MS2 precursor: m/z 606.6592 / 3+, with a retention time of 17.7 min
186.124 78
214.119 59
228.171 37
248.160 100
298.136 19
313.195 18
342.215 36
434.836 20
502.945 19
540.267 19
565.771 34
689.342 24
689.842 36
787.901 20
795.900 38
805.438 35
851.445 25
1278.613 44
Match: VKNVVSEEQSINKDTK (fairly high, 90%)
PTMs: none
Elemental formula: C76H132N22O29
Calculated monoisotopic mass: 1816.9531 Da
Explained intensity: 77%
Bonds covered: 6 of 15
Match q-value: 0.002
Order not shown by the fragments: V1-K2, S6-Q9, S10-D14, T15-K16
Marked peaks:
- y2, 248.160
- internal NV-CO, 186.124
- internal NV, 214.119
- y11, 1278.613
- y14++, 795.900
- b2, 228.171
- b3, 342.215
- y12++ 13C, 689.842
- y7, 805.438
- y15-NH3++, 851.445
- y12++, 689.342

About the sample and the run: Experimental condition: organism: Plasmodium falciparum. Digestion was done with trypsin. The data were collected using HCD fragmentation.